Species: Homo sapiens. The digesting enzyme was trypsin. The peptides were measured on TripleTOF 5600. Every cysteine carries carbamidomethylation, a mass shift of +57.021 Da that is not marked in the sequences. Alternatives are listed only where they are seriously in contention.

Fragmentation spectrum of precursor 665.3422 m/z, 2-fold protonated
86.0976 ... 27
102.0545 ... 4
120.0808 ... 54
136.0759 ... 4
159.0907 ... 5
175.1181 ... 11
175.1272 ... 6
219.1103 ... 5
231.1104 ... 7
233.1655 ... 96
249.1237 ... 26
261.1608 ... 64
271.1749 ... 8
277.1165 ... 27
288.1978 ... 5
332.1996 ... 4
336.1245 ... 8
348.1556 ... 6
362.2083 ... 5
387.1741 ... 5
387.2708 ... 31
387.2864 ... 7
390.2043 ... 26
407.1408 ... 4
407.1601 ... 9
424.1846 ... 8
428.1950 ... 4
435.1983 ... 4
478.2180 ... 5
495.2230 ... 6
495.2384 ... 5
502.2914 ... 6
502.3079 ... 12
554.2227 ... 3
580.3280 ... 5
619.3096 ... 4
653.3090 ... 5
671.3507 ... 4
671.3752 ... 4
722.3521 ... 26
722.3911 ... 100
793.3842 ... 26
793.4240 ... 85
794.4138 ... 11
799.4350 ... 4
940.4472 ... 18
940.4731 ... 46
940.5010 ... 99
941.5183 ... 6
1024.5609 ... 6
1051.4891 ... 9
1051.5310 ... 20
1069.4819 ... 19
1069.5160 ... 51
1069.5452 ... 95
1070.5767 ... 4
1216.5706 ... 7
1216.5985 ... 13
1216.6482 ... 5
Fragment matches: 175.1181 y1+ | 288.1978 y2+ | 387.2708 y3+ | 502.2914 y4+ | 722.3911 y6+ | 793.4240 y7+ | 940.5010 y8+ | 1069.5452 y9+ | 1216.5985 y10+ | 261.1608 b2+ | 390.2043 b3+ | 271.1749 y2-NH3+ | 1051.5310 y9-H2O+ | 233.1655 a2+ | 362.2083 a3+ | 348.1556 int(EFA) | 407.1601 int(AGYD) | 495.2230 int(FEFA) | 86.0976 imm. L/I | 102.0545 imm. E | 120.0808 imm. F | 136.0759 imm. Y
Proposed sequence: LFEFAGYDVLR
Conf.: confident
Close rivals: none close
Modifications: none | Theoretical neutral mass: 1328.6765 Da | Precursor mass error: -5.0 ppm | Share of listed intensity explained: 65% | From protein: Arginine--tRNA ligase, cytoplasmic (RARS1, P54136) | Protein positions: 224-234 | Species: Homo sapiens | Stretches of unproven order: G6-Y7